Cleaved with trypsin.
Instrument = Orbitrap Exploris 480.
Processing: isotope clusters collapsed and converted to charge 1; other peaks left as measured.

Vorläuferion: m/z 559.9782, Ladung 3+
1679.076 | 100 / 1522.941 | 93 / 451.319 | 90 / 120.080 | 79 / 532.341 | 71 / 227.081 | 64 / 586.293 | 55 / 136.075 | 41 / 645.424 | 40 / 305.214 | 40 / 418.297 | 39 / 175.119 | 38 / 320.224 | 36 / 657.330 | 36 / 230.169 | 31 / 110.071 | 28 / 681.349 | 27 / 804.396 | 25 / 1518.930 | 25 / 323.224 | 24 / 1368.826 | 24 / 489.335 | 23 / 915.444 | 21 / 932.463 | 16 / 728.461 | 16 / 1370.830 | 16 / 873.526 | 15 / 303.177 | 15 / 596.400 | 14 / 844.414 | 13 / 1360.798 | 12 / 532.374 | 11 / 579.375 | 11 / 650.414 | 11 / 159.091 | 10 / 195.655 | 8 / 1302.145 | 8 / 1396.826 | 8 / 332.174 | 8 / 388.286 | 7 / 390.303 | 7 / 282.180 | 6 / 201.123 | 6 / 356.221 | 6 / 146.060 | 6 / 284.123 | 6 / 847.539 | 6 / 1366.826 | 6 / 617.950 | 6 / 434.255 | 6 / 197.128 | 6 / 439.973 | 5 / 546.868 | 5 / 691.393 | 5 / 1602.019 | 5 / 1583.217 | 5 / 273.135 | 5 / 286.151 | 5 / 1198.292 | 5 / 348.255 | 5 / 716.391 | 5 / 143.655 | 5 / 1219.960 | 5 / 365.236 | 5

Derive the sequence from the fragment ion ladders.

Precursor at m/z 559.9782 and 3+, hence neutral mass 1676.913 Da.

In the y series, reading runs from the C-terminus and begins at water plus a proton (19.018):
y1 175.119: +156.101 = R
y2 303.177: +128.058 = Q
y? 586.293: +283.116 = a gap consistent with P + W
y? 657.330: +71.037 = A
y? 804.396: +147.066 = F
y? 932.463: +128.067 = Q
Delta (MH+ - last y): 745.46 = an unassigned stretch

b-ion series, N-terminus onward, starting at 1.007 (a proton):
b1 418.297: +417.290 = L/I with the terminal +304.21
b2 532.341: +114.044 = N
b3 645.424: +113.083 = L/I

Across the two ladders, b 645.424 to the complement of y 932.463: 101.04 = T

The steps fix (tmtpro)-LNLTQFA{283.116}QR, where a mass stands for residues that they leave open. Mass does not tell L from I, so L stands for either.

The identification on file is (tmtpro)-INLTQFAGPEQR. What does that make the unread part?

Gap 283.116 -> GPE (283.117)
Whole peptide: calculated 1676.917 Da, measured 1676.913.

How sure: very high, 99%
Ion assignments: 175.119 -> y1; 303.177 -> y2; 586.293 -> y5; 657.330 -> y6; 804.396 -> y7; 932.463 -> y8; 418.297 -> b1; 532.341 -> b2; 645.424 -> b3; 286.151 -> y2-NH3; 728.461 -> b4-H2O; 390.303 -> a1; 284.123 -> internal GPE; 120.080 -> immonium F; 305.214 -> cleaved tag